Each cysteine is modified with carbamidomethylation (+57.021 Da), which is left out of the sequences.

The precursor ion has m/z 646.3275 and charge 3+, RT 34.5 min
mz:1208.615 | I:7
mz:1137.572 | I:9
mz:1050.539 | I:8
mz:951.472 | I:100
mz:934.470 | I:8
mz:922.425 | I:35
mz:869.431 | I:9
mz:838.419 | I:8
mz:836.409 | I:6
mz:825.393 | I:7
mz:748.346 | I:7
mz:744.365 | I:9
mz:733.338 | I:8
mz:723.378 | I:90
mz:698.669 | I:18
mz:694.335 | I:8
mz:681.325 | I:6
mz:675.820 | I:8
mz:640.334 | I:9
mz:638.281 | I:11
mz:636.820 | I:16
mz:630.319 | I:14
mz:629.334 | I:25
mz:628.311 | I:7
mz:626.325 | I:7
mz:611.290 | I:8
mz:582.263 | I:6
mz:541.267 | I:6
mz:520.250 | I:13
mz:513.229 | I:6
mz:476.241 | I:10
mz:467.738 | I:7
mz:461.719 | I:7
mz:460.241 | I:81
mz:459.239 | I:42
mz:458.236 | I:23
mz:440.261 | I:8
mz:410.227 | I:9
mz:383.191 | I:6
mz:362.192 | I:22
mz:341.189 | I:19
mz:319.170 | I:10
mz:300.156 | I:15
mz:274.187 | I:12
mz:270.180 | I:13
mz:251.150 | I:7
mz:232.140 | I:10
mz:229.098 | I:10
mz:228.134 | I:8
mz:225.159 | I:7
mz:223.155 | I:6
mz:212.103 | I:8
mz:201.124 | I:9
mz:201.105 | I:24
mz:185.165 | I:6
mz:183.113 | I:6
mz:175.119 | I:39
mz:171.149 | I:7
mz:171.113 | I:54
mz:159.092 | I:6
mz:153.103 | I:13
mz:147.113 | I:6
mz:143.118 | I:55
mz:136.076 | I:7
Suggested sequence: AVVTEGTAASVPMPGEVHGK (90%)
Elemental formula: C83H137N23O28S
Precursor mass error: -6.1 ppm
Explained intensity: 49%
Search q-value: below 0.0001
From protein: Penicillin-binding protein transpeptidase domain-containing protein (FRAAL5852, Q0RDI5)
Taxon: Frankia alni
Residues the ladder does not order: A1-V2, T4-A8, P12-M13, G15-E16, H18-G19
Assigned peaks: 143.118 a2, 147.113 y1, 153.103 b2-H2O, 171.113 b2, 183.113 internal-VT-H2O, 201.105 internal-PM-CO, 201.124 internal-VT, 229.098 internal-PM, 270.180 b3, 341.189 y3, 362.192 y7++, 383.191 internal-PGEV, 440.261 y4, 476.241 y9++, 520.250 internal-PGEVH, 611.290 internal-PMPGEV, 626.325 y6, 723.378 y7, 825.393 y17-H2O++, 836.409 y8-H2O, 869.431 b10-H2O, 951.472 y9, 1050.539 y10, 1137.572 y11, 1208.615 y12

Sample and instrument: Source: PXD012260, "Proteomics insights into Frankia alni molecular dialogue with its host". The sample under study is from Frankia alni ACN14a. Conditions of this sample: strain: ACN14a. Cleaved with trypsin. Instrument: Q Exactive.